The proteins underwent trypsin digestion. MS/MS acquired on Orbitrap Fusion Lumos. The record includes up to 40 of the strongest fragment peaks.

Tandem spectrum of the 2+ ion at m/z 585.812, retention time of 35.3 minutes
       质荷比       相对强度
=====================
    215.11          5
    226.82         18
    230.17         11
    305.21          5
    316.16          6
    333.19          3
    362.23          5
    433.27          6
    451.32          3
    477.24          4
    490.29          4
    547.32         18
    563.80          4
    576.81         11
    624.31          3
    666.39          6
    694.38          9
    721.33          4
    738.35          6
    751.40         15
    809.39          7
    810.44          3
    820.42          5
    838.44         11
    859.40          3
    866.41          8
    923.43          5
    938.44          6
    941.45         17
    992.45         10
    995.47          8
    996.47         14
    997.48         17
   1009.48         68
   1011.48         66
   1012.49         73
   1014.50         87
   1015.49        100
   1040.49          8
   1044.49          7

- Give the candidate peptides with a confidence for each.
  #1 [TMTpro]-GAGGFGSTGR: very strong, 99%

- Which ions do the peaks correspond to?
  333.19  y3
477.24  y5
624.31  y6
738.35  y8
809.39  y9
362.23  b1
433.27  b2
490.29  b3
547.32  b4
694.38  b5
751.40  b6
838.44  b7
215.11  y2-NH3
316.16  y3-NH3
721.33  y8-NH3
820.42  b7-H2O
666.39  a5
810.44  a7
576.81  precursor-H2O++
305.21  whole tag

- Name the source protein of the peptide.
  Deoxyuridine 5'-triphosphate nucleotidohydrolase (dut, P61906), residues 139 to 148.